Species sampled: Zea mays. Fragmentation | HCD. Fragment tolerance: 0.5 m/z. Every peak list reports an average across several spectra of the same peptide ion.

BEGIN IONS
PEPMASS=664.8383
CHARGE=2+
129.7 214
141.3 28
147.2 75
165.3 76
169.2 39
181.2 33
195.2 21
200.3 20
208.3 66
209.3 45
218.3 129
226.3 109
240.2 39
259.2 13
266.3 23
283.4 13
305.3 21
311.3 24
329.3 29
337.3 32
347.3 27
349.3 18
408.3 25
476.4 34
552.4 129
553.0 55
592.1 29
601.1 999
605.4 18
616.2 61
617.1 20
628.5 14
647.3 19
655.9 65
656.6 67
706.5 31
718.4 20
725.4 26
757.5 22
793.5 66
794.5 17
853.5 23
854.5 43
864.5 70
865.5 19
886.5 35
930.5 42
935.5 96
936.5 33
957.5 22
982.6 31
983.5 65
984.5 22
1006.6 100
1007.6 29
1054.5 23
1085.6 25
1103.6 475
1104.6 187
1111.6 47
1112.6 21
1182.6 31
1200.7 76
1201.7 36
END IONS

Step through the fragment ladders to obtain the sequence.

Neutral mass 1327.662 Da (precursor m/z 664.8383, 2+).

Here is the y series, read from the C-terminus and starting from water plus a proton (19.018):
y1 147.2: +128.2 = K/Q
y2 218.3: +71.1 = A
y3 347.3: +129.0 = E
y4 476.4: +129.1 = E
y(n) 793.5: +317.1 = a gap (could be M + W, in either order)
y(n) 864.5: +71.0 = A
y(n) 935.5: +71.0 = A
y(n) 1006.6: +71.1 = A
y(n) 1103.6: +97.0 = P
y(n) 1200.7: +97.1 = P
Gap from the last y ion to MH+: 128.0 = K/Q

b ions: N-terminus first, starting mass one proton (1.007):
b2 226.3: +225.3 = a gap (could be K/Q + P, in either order)
b(n) 853.5: +627.2 = a gap that this step does not resolve
b(n) 982.6: +129.1 = E
b(n) 1111.6: +129.0 = E
Step from the last b ion to MH+ less water: 199.1 = a gap (could be A + K/Q, in either order)

These singly charged ions give only part of the sequence: (K/Q)PPAAA(317.1 Da)EEA(K/Q).

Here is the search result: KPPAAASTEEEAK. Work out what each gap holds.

317.1 Da is STE, whose residues add up to 317.122.
The peptide's calculated mass is 1327.662 Da.

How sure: firm
Interpreted peaks:
  147.2 y1
  200.3 y2-H2O
  208.3 b2-H2O
  218.3 y2
  226.3 b2
  305.3 b3-H2O
  329.3 y3-H2O
  347.3 y3
  476.4 y4
  552.4 y11++
  601.1 y12++
  655.9 precursor-H2O++
  793.5 y7
  794.5 y7 M+1
  853.5 b9
  864.5 y8
  865.5 y8 M+1
  935.5 y9
  936.5 y9 M+1
  982.6 b10
  1006.6 y10
  1007.6 y10 M+1
  1085.6 y11-H2O
  1103.6 y11
  1104.6 y11 M+1
  1111.6 b11
  1112.6 b11 M+1
  1200.7 y12
  1201.7 y12 M+1